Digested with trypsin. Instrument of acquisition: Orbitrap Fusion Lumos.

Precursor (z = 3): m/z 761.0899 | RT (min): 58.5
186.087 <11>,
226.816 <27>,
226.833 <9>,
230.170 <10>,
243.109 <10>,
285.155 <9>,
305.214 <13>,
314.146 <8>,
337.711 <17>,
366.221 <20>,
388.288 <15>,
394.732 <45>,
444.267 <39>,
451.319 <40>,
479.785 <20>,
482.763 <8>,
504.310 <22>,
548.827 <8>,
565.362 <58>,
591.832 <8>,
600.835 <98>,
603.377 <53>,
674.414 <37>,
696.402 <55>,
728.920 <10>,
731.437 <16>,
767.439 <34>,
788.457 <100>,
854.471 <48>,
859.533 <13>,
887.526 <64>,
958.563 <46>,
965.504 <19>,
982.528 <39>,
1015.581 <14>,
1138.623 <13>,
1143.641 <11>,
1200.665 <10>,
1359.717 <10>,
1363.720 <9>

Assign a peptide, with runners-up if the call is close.
1. (tmtpro)-AGAVAGGVAGQGVQSAMNK(tmtpro) [confident]

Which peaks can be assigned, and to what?
* 451.319 = y1
* 565.362 = y2
* 696.402 = y3
* 767.439 = y4
* 854.471 = y5
* 982.528 = y6
* 1138.623 = y8
* 504.310 = b3
* 603.377 = b4
* 674.414 = b5
* 731.437 = b6
* 788.457 = b7
* 887.526 = b8
* 958.563 = b9
* 1015.581 = b10
* 1143.641 = b11
* 1200.665 = b12
* 965.504 = y6-NH3
* 482.763 = y6-H2O++
* 859.533 = a8
* 186.087 = internal GQ
* 243.109 = internal GQG
* 285.155 = internal QGV
* 314.146 = internal AGQG
* 305.214 = cleaved tag

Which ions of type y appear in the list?
y1, y2, y3, y4, y5, y6 and y8.